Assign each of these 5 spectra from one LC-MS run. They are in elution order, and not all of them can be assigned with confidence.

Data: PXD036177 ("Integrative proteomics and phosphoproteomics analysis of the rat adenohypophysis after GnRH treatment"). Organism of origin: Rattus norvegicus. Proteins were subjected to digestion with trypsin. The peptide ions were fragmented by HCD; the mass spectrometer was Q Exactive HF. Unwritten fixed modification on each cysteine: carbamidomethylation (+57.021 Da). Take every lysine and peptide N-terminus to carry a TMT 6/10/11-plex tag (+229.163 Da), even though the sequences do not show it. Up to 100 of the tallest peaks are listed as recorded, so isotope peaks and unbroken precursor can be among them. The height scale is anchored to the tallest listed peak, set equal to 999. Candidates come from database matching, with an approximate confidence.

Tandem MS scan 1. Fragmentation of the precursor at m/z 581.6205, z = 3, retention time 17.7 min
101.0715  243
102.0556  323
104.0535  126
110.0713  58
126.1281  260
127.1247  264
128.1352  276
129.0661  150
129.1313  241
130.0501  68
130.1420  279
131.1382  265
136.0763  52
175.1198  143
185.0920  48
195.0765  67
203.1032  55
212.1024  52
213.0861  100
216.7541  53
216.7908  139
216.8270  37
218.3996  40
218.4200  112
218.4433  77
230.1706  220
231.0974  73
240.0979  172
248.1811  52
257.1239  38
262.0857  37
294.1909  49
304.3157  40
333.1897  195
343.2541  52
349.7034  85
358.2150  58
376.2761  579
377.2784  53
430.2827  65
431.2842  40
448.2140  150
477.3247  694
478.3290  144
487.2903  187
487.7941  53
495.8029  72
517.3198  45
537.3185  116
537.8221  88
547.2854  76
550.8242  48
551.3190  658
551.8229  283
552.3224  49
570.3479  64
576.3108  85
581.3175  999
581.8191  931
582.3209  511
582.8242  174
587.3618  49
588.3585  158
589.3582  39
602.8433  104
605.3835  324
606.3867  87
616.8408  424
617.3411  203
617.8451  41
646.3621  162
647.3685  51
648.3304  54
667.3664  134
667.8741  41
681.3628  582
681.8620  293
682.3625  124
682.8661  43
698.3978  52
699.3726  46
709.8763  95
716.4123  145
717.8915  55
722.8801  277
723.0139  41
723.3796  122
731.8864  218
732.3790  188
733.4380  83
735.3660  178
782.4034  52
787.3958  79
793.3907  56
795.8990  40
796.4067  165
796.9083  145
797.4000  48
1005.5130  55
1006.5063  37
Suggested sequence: LSSEM[Oxidation]NTSTVN[Deamidated]SAR
Reliability: 90%
Alternatives: nothing close
Mods: oxidation on M5 and deamidation on N11
Calculated mass: 1741.8355 Da
Observed mass: 1741.840 Da
Annotated peaks:
- y(1) +R, 175.1198
- y(3) +SA, 333.1897
- y(4) +N[Deamidated], 448.2140
- y(5) +V, 547.2854
- y(6) +T, 648.3304
- y(7) +S, 735.3660
- b(1) +L, 343.2541
- b(2) +S, 430.2827
- b(3) +S, 517.3198
- b(4) +E, 646.3621
- b(5) +M[Oxidation], 793.3907
- immonium E, 102.0556
- immonium M, 104.0535
- tag ion, 230.1706
- tag reporter, 126.1281
- tag reporter, 127.1247
- tag reporter, 128.1352
- tag reporter, 129.1313
- tag reporter, 130.1420
- tag reporter, 131.1382
- b(2) 13C, 431.2842
- b(4) 13C, 647.3685

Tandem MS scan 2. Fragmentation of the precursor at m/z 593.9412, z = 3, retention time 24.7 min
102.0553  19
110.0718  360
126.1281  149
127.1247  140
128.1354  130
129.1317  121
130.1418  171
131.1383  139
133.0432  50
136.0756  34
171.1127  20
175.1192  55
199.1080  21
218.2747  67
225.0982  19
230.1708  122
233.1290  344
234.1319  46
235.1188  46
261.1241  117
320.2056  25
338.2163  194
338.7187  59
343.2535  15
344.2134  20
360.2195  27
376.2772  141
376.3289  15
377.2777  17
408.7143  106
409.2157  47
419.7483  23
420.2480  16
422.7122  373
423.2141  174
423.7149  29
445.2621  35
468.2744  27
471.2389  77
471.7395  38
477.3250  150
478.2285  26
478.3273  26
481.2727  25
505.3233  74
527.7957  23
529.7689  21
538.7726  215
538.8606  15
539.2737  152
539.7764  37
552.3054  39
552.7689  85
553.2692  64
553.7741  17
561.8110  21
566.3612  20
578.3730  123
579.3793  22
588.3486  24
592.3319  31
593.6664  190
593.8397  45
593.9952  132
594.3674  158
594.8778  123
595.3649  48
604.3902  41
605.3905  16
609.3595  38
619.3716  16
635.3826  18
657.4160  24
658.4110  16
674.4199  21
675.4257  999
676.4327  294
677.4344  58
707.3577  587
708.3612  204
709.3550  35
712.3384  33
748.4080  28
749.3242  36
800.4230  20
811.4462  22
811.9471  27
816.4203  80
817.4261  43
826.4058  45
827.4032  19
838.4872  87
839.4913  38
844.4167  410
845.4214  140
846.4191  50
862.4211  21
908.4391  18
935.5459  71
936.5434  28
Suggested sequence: LFQ[Deamidated]ECCPHSTDR
Reliability: 45%
Alternatives: nothing close
Observed mass: 1778.802 Da
Annotated peaks:
- y(1) +R, 175.1192
- y(4) +STD, 478.2285
- y(6) +PH, 712.3384
- b(1) +L, 343.2535
- b(3) +FQ[Deamidated], 619.3716
- b(4) +E, 748.4080
- b(5) +C, 908.4391
- immonium E, 102.0553
- immonium H, 110.0718
- immonium C(cam), 133.0432
- tag ion, 230.1708
- tag reporter, 126.1281
- tag reporter, 127.1247
- tag reporter, 128.1354
- tag reporter, 129.1317
- tag reporter, 130.1418
- tag reporter, 131.1383

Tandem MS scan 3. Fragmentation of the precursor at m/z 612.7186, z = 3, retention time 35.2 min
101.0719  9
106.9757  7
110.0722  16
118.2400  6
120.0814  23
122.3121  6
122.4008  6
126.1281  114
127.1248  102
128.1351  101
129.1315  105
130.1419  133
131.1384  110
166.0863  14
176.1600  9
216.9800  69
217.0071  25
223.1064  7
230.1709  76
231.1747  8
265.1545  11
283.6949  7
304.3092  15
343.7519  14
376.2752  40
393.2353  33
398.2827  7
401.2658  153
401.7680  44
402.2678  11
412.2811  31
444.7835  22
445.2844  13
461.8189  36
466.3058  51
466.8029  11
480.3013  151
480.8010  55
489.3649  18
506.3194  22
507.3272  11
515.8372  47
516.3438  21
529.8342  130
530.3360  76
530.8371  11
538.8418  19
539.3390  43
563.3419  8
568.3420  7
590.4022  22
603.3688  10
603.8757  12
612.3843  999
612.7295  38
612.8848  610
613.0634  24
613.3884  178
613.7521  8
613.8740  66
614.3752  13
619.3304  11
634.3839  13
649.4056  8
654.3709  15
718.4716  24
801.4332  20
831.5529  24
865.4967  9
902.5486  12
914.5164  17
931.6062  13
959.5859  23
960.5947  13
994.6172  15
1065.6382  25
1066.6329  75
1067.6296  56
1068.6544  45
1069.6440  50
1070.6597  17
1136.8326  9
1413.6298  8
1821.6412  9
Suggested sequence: KVHVIFN[Deamidated]YK
Reliability: 99%
Alternatives: nothing close
Mods: deamidation on N7
Calculated mass: 1835.1278 Da
Observed mass: 1835.134 Da
Annotated peaks:
- y(1) +K, 376.2752
- y(2) +Y, 539.3390
- y(3) +N[Deamidated], 654.3709
- y(4) +F, 801.4332
- y(5) +I, 914.5164
- b(2) 2+ +KV, 343.7519
- b(3) 2+ +H, 412.2811
- b(4) 2+ +V, 461.8189
- b(7) 2+ +IFN[Deamidated], 649.4056
- immonium H, 110.0722
- immonium F, 120.0814
- tag ion, 230.1709
- tag reporter, 126.1281
- tag reporter, 127.1248
- tag reporter, 128.1351
- tag reporter, 129.1315
- tag reporter, 130.1419
- tag reporter, 131.1384
- tag ion 13C, 231.1747

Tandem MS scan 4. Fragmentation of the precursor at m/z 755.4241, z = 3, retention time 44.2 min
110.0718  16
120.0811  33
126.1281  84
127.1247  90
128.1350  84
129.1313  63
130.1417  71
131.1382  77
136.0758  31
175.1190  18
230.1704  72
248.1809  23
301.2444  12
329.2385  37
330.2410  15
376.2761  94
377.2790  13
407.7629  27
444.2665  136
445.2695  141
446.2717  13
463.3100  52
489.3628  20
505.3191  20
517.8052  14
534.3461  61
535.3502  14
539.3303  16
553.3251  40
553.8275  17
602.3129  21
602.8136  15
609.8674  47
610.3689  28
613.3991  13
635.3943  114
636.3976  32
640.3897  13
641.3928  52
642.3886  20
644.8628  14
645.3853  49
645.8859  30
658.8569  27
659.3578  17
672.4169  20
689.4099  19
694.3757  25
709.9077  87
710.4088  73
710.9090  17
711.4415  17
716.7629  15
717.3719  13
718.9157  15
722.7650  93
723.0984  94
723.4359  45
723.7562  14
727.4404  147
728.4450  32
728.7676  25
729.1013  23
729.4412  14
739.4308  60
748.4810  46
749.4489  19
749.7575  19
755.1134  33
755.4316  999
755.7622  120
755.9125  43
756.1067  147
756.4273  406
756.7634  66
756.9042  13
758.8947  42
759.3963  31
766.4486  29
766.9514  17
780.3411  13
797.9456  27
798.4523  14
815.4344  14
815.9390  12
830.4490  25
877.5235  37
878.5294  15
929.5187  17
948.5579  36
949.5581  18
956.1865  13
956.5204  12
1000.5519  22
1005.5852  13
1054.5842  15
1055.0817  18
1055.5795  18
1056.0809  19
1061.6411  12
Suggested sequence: KTGS[Phospho]YGALAEITASK
Reliability: 95%
Alternatives: nothing close
Mods: phosphorylation on S4
Calculated mass: 2263.2433 Da
Observed mass: 2263.250 Da
Annotated peaks:
- y(1) +K, 376.2761
- y(2) +S, 463.3100
- y(3) +A, 534.3461
- y(4) +T, 635.3943
- y(5) +I, 748.4810
- y(6) +E, 877.5235
- y(7) +A, 948.5579
- y(8) +L, 1061.6411
- b(7) 2+, 602.3129
- b(8) 2+ +L, 658.8569
- b(9) 2+ +A, 694.3757
- b(10) 2+ +E, 758.8947
- b(11) 2+ +I, 815.4344
- b(4)-H3PO4 2+, 407.7629
- b(6)-H3PO4 2+, 517.8052
- b(7)-H3PO4 2+, 553.3251
- b(8)-H3PO4 2+, 609.8674
- b(9)-H3PO4 2+, 645.3853
- b(10)-H3PO4 2+, 709.9077
- b(11)-H3PO4 2+, 766.4486
- p-H3PO4 3+, 722.7650
- immonium Y, 136.0758
- tag ion, 230.1704
- tag reporter, 126.1281
- tag reporter, 127.1247
- tag reporter, 128.1350
- tag reporter, 129.1313
- tag reporter, 130.1417
- tag reporter, 131.1382
- y(1) 13C, 377.2790
- y(3) 13C, 535.3502
- b(7)-H3PO4 2+ 13C, 553.8275
- b(7) 2+ 13C, 602.8136
- b(8)-H3PO4 2+ 13C, 610.3689
- y(4) 13C, 636.3976
- b(9)-H3PO4 2+ 13C, 645.8859
- b(8) 2+ 13C, 659.3578
- b(10)-H3PO4 2+ 13C, 710.4088
- b(10)-H3PO4 2+ 13C2, 710.9090
- p-H3PO4 3+ 13C, 723.0984
- p-H3PO4 3+ 13C2, 723.4359
- b(10) 2+ 13C, 759.3963
- b(11)-H3PO4 2+ 13C, 766.9514
- b(11) 2+ 13C, 815.9390
- y(6) 13C, 878.5294
- y(7) 13C, 949.5581

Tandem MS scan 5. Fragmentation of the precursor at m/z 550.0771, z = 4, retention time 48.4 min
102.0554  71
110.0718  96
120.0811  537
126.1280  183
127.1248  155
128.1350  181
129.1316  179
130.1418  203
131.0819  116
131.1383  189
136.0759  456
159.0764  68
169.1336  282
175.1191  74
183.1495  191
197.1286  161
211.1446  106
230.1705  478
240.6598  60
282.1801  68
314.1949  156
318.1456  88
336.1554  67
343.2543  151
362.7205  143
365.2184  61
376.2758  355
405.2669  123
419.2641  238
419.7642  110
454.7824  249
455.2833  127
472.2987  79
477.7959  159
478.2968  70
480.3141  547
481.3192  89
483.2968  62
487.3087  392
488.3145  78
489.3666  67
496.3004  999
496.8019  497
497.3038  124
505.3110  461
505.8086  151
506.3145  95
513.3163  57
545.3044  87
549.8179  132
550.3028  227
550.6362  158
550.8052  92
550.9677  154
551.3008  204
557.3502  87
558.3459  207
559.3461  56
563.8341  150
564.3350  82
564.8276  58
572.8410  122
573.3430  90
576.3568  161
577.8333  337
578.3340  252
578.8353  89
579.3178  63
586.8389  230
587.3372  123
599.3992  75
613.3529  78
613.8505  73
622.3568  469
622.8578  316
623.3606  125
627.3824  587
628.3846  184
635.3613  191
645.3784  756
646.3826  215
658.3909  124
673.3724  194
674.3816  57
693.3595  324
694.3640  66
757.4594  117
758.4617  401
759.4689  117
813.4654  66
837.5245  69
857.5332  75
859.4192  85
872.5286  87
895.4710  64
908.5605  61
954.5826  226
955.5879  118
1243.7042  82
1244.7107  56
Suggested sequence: IHFPLATYAPVISAE[Dehydrated]K
Reliability: 70%
Alternatives: IHFPLATYAPVIS[Dehydrated]AEK (15%)
Observed mass: 2196.279 Da
Annotated peaks for the first candidate:
- y(1) +K, 376.2758
- y(2) +E[Dehydrated], 487.3087
- y(3) +A, 558.3459
- y(4) +S, 645.3784
- y(5) +I, 758.4617
- y(6) +V, 857.5332
- y(7) +P, 954.5826
- y(7) 2+, 477.7959
- y(8) 2+ +A, 513.3163
- b(1) +I, 343.2543
- b(2) +H, 480.3141
- b(2) 2+, 240.6598
- b(3) +F, 627.3824
- b(3) 2+, 314.1949
- b(4) 2+ +P, 362.7205
- b(5) +L, 837.5245
- b(5) 2+, 419.2641
- b(6) +A, 908.5605
- b(6) 2+, 454.7824
- b(7) 2+ +T, 505.3110
- b(8) 2+ +Y, 586.8389
- b(9) +A, 1243.7042
- b(9) 2+, 622.3568
- b(7)-H2O 2+, 496.3004
- b(8)-H2O 2+, 577.8333
- b(9)-H2O 2+, 613.3529
- int SA-CO, 131.0819
- int SA, 159.0764
- int PV-CO, 169.1336
- int PL-CO, 183.1495
- int PV, 197.1286
- int PL, 211.1446
- int PLA, 282.1801
- int ATY-H2O, 318.1456
- int ATY, 336.1554
- int PVISAE[Dehydrated], 579.3178
- immonium H, 110.0718
- immonium F, 120.0811
- immonium Y, 136.0759
- tag ion, 230.1705
- tag reporter, 126.1280
- tag reporter, 127.1248
- tag reporter, 128.1350
- tag reporter, 129.1316
- tag reporter, 130.1418
- tag reporter, 131.1383
- b(5) 2+ 13C, 419.7642
- b(6) 2+ 13C, 455.2833
- y(7) 2+ 13C, 478.2968
- b(2) 13C, 481.3192
- y(2) 13C, 488.3145
- b(7)-H2O 2+ 13C, 496.8019
- b(7)-H2O 2+ 13C2, 497.3038
- b(7) 2+ 13C, 505.8086
- b(7) 2+ 13C2, 506.3145
- y(3) 13C, 559.3461
- b(8)-H2O 2+ 13C, 578.3340
- b(8)-H2O 2+ 13C2, 578.8353
- b(8) 2+ 13C, 587.3372
- b(9)-H2O 2+ 13C, 613.8505
- b(9) 2+ 13C, 622.8578
- b(9) 2+ 13C2, 623.3606
- b(3) 13C, 628.3846
- y(4) 13C, 646.3826
- y(5) 13C, 759.4689
- y(7) 13C, 955.5879
- b(9) 13C, 1244.7107